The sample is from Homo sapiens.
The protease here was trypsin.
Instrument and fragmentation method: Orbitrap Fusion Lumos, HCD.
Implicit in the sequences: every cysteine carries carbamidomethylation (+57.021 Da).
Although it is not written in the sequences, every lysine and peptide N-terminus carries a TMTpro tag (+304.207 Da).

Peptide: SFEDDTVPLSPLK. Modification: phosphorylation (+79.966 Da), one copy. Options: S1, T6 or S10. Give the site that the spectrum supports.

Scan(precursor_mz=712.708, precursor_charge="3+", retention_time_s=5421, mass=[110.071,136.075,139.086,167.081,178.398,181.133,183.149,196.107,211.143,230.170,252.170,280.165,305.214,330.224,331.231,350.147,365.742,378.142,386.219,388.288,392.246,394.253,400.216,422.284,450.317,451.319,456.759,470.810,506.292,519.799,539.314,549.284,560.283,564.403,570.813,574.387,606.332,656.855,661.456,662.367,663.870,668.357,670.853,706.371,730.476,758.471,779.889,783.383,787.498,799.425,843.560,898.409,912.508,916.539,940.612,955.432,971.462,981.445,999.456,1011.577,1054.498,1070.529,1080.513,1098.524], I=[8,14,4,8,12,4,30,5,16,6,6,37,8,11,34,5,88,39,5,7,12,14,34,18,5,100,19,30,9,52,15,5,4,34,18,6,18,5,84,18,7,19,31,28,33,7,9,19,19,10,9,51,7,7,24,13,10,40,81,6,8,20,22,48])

The modification is placed on S10, which gives SFEDDTVPLS[+79.9663]PLK. Agreement with y6^2 at 519.799, b6 at 999.456 and b7 at 1098.524 is found for S10 but not for T6. It is S10, and not S1, that fits y6^2 at 519.799, b5 at 898.409 and b6 at 999.456.

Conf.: 99%
Peak annotations:
mz,ion
183.149,int. PL-CO
211.143,int. PL
305.214,tag ion
331.231,y3^2
365.742,y4-H3PO4^2
378.142,int. PLS[+79.9663]
392.246,b1
422.284,y5-H3PO4^2
451.319,y1
470.810,y6-H3PO4^2
519.799,y6^2
539.314,b2
564.403,y2
661.456,y3
668.357,b3
730.476,y4-H3PO4
783.383,b4
843.560,y5-H3PO4
898.409,b5
940.612,y6-H3PO4
971.462,a6
981.445,b6-H2O
999.456,b6
1070.529,a7
1080.513,b7-H2O
1098.524,b7